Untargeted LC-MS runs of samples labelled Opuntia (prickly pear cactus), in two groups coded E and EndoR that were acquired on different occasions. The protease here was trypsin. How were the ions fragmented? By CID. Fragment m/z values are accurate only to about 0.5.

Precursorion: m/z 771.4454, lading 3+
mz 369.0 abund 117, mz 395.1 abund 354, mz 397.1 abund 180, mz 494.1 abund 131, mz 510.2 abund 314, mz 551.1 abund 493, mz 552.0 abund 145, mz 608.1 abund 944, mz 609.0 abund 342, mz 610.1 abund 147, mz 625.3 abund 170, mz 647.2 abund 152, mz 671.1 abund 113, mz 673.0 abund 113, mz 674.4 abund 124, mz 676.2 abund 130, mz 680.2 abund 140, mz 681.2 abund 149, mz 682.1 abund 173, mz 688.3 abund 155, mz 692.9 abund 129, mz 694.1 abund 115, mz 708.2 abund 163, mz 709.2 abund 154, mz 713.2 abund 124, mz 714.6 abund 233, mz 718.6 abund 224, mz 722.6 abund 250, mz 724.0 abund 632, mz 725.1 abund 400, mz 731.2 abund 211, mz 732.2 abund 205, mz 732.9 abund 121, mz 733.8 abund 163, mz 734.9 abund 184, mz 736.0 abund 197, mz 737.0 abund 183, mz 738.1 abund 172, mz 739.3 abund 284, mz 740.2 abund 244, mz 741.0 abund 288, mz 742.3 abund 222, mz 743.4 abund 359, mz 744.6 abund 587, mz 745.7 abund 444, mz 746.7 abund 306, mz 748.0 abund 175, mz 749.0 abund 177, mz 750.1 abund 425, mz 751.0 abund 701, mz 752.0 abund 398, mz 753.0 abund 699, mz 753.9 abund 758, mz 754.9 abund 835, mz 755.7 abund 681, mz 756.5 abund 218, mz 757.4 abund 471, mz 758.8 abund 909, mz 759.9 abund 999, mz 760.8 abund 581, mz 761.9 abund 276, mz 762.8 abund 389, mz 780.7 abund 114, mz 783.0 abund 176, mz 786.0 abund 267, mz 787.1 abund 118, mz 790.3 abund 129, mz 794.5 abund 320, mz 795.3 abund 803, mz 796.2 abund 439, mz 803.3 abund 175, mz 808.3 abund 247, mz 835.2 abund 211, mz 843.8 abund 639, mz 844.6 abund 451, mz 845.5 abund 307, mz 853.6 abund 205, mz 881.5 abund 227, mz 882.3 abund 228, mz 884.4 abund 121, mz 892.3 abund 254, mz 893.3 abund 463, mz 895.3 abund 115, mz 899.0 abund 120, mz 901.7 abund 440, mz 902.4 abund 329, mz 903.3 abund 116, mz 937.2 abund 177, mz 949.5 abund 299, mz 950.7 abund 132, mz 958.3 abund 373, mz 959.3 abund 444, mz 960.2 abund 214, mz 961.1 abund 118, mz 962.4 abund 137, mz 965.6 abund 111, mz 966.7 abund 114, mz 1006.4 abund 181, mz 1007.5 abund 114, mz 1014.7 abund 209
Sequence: GLLLLDVAPLSLGIETVGGVM(ox)TK, probability 99%
Modified residues: oxidation on M21; Chemical formula: C104H182N24O32S; Theoretical neutral mass: 2311.3073 Da; Precursor mass error: +3.1 ppm; Cleavages seen: 11 of 22; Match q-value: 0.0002; Measured neutral mass: 2311.314 Da
Peak annotations: y6 (608.1), b8 or y16++ (795.3), b15++ (753.0), y5 (551.1), b20++ (959.3), y18++ (901.7), y19++ (958.3), y3 (395.1), y6 isotope (609.0), b5 (510.2), b9 (892.3), y8 (808.3), b18++ (881.5), b4 (397.1), y9 (937.2), b16++ (803.3), b6 (625.3), b14++ (688.3), y5 isotope (552.0), y4 (494.1)